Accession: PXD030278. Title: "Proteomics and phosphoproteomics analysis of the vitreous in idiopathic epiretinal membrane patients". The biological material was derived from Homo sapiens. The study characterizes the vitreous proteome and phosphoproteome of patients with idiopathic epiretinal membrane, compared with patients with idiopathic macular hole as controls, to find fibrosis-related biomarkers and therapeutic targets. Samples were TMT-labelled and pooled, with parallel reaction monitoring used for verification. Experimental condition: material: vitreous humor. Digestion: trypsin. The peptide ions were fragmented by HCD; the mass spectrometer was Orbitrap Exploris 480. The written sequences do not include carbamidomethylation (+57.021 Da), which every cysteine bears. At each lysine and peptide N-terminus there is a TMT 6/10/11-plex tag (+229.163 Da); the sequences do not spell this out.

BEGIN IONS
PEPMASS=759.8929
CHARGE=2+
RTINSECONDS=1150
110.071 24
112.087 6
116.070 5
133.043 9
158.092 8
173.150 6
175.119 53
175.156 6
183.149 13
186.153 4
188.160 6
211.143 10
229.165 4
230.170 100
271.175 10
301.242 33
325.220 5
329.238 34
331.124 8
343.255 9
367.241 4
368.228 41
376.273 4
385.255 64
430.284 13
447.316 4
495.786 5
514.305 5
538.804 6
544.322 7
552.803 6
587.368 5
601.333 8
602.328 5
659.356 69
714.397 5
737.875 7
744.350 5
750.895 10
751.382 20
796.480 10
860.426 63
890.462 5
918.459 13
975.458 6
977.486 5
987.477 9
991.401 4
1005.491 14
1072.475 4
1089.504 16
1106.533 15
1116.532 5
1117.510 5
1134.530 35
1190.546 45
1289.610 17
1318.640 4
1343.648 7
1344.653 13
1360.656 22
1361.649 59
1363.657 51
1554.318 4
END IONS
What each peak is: 175.12 (y1) | 385.26 (y3) | 514.31 (y4) | 601.33 (y5) | 860.43 (y7) | 975.46 (y8) | 1089.50 (y9) | 1190.55 (y10) | 329.24 (b1) | 430.28 (b2) | 544.32 (b3) | 659.36 (b4) | 918.46 (b6) | 1005.49 (b7) | 1134.53 (b8) | 1344.65 (b10) | 158.09 (y1-NH3) | 271.18 (y2-NH3) | 368.23 (y3-NH3) | 1072.48 (y9-NH3) | 987.48 (b7-H2O) | 1116.53 (b8-H2O) | 1117.51 (b8-NH3) | 301.24 (a1) | 890.46 (a6) | 977.49 (a7) | 1106.53 (a8) | 750.90 (precursor-H2O(2+)) | 751.38 (precursor-NH3(2+)) | 183.15 (int PL-CO) | 211.14 (int PL) | 331.12 (int TND) | 112.09 (Imm-R-NH3) | 133.04 (Imm-C(cam)) | 230.17 (intact tag)
Best candidate: VTNDVCSEPLR
Chance of being right: 0.99
Competing matches: none
PTMs: only the fixed ones
Elemental formula: C60[13C]4H108N17[15N]O22S
Error: +0.1 ppm
Share of listed intensity explained: 72%
Backbone bonds with an ion: 8 of 10
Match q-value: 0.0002
Protein's organism: Homo sapiens